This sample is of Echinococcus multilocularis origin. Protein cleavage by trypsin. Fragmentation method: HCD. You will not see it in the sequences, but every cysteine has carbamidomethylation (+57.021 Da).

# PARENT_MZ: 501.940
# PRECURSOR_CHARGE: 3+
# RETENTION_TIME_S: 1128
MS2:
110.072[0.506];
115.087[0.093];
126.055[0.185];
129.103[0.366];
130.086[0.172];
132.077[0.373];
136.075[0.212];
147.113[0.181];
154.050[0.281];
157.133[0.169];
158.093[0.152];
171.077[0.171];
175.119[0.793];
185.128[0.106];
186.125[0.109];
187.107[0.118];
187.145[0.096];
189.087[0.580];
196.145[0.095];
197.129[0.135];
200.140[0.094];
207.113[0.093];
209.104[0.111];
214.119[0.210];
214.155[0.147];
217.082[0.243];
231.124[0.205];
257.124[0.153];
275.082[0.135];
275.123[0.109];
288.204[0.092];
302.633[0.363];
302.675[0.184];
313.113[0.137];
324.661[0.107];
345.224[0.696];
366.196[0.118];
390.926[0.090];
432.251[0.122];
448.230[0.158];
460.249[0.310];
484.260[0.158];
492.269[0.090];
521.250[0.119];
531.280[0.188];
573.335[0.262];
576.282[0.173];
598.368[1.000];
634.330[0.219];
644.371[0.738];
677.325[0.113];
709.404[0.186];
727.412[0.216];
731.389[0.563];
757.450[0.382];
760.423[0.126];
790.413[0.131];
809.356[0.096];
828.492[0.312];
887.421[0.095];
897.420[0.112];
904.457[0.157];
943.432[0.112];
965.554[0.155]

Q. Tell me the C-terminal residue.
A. R, that is, arginine.

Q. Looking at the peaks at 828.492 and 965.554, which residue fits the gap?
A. The observed gap, 137.062, agrees with the residue mass of histidine (H), 137.059.

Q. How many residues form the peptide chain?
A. 14 amino acid residues.

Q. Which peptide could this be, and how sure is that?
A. SEGKHHAIAIDLGR, 0.99

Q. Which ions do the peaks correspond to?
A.
ion	m/z
imm(H)	110.072
y(1)-NH3	158.093
y(1)	175.119
a(2)	189.087
b(2)	217.082
y(3)	345.224
y(4)	460.249
b(5)-H2O	521.250
y(5)	573.335
y(6)	644.371
y(7)	757.450
y(8)	828.492
y(9)	965.554

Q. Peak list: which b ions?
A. b2.

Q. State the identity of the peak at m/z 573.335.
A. m/z 573.335 is due to y(5), that is, the last 5 residues (IDLGR), charge 1+.

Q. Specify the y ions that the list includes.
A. y1, y3, y4, y5, y6, y7, y8 and y9.